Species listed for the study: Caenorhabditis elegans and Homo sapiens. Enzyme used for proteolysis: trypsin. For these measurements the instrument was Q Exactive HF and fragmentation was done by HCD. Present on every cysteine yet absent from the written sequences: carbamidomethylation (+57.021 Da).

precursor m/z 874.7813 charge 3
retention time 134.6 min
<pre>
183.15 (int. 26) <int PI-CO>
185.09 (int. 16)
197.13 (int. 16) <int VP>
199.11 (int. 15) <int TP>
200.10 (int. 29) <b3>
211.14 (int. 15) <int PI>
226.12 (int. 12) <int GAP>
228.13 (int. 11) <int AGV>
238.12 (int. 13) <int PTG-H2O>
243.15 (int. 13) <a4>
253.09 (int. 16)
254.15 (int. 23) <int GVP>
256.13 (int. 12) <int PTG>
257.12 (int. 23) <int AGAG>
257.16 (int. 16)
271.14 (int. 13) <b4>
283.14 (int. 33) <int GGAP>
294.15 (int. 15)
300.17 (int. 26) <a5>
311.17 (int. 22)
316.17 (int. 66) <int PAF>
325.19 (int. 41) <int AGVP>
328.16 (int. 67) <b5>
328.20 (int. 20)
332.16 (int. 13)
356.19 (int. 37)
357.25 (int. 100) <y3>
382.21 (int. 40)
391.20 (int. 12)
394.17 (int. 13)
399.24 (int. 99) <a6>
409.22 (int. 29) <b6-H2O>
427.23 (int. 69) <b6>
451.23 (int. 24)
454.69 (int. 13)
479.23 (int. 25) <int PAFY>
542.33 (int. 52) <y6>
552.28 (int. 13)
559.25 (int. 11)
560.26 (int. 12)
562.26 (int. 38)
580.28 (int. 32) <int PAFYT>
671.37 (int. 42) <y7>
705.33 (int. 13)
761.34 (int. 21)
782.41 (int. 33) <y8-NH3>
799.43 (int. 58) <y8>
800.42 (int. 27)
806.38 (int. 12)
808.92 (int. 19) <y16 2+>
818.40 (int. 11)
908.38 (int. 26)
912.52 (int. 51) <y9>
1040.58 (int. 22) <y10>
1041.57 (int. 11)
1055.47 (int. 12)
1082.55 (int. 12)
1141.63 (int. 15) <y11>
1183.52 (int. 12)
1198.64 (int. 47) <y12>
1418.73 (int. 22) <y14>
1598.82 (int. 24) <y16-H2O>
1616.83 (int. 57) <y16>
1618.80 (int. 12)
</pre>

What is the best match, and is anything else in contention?
AAGAGVPAFYTPTGYGTQIQEGGAPIK - 0.99

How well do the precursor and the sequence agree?
Compared with the calculated m/z (874.7781), the error amounts to +3.6 ppm.

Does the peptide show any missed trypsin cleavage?
Missed sites: 0.

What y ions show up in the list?
y3, y6, y7, y8, y9, y10, y11, y12, y14 and y16.

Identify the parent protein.
Probable succinyl-CoA:3-ketoacid coenzyme A transferase, mitochondrial (C05C10.3, Q09450, Caenorhabditis elegans), residues 144 to 170.